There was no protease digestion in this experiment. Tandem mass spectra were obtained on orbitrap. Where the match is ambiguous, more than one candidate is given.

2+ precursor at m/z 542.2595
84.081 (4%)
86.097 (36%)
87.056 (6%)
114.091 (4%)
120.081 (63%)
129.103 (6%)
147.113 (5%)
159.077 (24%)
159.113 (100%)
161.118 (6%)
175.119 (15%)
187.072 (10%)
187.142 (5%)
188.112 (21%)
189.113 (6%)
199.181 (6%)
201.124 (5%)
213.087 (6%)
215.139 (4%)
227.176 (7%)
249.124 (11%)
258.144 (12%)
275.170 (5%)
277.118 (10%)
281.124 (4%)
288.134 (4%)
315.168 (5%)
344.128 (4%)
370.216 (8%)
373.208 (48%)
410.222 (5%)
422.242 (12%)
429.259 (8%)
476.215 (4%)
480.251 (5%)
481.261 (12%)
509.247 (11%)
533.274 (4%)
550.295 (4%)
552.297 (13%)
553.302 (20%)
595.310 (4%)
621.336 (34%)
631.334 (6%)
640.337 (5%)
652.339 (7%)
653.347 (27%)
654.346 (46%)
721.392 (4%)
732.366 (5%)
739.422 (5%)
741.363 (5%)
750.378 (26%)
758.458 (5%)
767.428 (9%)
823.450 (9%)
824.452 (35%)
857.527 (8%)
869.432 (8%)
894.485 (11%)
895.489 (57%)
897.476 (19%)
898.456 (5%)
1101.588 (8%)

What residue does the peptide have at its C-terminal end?
Lysine (K).

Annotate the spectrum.
* 84.081 = imm. K-NH3
* 120.081 = imm. F
* 129.103 = y1-H2O
* 147.113 = y1
* 159.077 = a2
* 187.072 = b2
* 258.144 = y2-NH3
* 275.170 = y2
* 422.242 = y3
* 476.215 = FEAQ internal
* 533.274 = y4-NH3
* 550.295 = y4
* 621.336 = y5
* 732.366 = y6-H2O
* 750.378 = y6

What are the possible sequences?
DAFEAQFQK [99%]